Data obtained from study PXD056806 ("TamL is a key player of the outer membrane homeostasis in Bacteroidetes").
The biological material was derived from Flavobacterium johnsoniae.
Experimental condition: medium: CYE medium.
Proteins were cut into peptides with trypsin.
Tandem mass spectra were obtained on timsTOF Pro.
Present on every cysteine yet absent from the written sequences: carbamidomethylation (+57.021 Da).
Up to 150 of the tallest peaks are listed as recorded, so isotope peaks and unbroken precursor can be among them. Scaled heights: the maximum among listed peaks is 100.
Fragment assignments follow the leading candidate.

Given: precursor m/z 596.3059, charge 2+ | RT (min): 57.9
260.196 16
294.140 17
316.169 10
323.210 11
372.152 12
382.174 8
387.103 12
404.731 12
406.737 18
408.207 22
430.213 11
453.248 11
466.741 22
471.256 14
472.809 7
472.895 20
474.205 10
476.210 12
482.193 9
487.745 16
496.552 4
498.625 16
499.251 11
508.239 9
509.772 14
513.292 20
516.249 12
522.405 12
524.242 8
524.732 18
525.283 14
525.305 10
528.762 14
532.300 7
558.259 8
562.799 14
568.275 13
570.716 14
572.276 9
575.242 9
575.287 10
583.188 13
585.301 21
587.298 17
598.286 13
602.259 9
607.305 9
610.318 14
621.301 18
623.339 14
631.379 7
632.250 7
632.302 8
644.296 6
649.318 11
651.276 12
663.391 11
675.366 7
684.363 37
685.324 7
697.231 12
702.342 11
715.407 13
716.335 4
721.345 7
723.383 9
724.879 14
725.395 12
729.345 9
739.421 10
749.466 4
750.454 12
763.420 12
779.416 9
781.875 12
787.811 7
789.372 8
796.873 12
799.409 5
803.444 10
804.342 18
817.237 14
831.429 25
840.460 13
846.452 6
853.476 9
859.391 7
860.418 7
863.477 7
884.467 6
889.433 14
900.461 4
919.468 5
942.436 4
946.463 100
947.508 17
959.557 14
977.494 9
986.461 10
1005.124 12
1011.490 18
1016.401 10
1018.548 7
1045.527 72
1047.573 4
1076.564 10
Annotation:
y4: 508.239
y5 +V: 607.305
y6 +N: 721.345
b5: 471.256
b6 +N: 585.301
b7 +V: 684.363
b8 +F: 831.429
b9 +D: 946.463
b10 +V: 1045.527
b5-H2O: 453.248
b6-NH3: 568.275
p-H2O 2+: 587.298
internal-NVFD: 476.210
Best hit: GKDGINVFDVQ
Confidence: secure, 99%
Formula: C52H82N14O18
Calculated mass: 1190.5932 Da
Matched intensity: 25%
Backbone bonds with an ion: 6 of 10
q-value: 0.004
Residues the ladder does not order: G1-I5